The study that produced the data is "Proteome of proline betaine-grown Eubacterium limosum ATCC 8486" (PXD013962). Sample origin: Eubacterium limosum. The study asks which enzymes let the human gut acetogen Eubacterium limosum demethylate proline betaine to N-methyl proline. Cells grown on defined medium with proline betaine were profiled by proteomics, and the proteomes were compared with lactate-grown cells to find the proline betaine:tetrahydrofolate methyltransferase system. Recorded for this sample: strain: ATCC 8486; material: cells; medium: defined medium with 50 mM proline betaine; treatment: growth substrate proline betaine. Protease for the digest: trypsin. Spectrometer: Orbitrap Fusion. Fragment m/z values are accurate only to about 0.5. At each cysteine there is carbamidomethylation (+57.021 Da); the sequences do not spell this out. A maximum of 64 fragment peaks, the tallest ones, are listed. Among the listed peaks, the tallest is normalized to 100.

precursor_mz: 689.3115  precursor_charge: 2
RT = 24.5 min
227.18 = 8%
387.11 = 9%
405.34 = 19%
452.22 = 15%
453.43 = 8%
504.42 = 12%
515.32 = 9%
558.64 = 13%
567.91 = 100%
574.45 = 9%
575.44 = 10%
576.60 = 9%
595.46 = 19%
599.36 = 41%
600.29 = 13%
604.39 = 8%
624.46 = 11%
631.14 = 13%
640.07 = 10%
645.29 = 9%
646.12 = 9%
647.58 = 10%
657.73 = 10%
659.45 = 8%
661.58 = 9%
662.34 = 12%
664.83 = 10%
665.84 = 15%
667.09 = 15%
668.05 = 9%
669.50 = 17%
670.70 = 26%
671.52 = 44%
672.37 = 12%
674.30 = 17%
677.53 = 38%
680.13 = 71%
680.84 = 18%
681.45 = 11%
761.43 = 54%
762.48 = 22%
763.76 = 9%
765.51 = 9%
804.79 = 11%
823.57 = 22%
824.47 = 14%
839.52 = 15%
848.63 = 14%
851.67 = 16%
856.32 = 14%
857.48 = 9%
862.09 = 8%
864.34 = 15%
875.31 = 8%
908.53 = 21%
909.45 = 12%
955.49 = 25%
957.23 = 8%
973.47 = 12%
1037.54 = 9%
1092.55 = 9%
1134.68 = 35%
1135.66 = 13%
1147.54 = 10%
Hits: {"ENPEFADAVEQ(+0.98)K": "secure, 98%"}
Mods: deamidation on Q11 | Calculated mass: 1376.6096 Da | Precursor error: -0.8 ppm | Intensity explained: 44% | Bond coverage: 7 of 11 | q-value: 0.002 | Taxon: Eubacterium limosum | Residues the ladder does not order: E1-N2, A6-D7, E10-K12
Ion assignments:
| m/z | ion |
|---|---|
| 227.18 | b2-NH3 |
| 405.34 | y3 |
| 452.22 | b4-H2O |
| 504.42 | y4 |
| 567.91 | y10 2+ |
| 575.44 | y5 |
| 599.36 | b5-H2O |
| 680.13 | precursor-H2O 2+ |
| 761.43 | y7 |
| 762.48 | y7 isotope |
| 908.53 | y8 |
| 909.45 | y8 isotope |
| 955.49 | b9-H2O |
| 973.47 | b9 |
| 1037.54 | y9 |
| 1134.68 | y10 |
| 1135.66 | y10 isotope |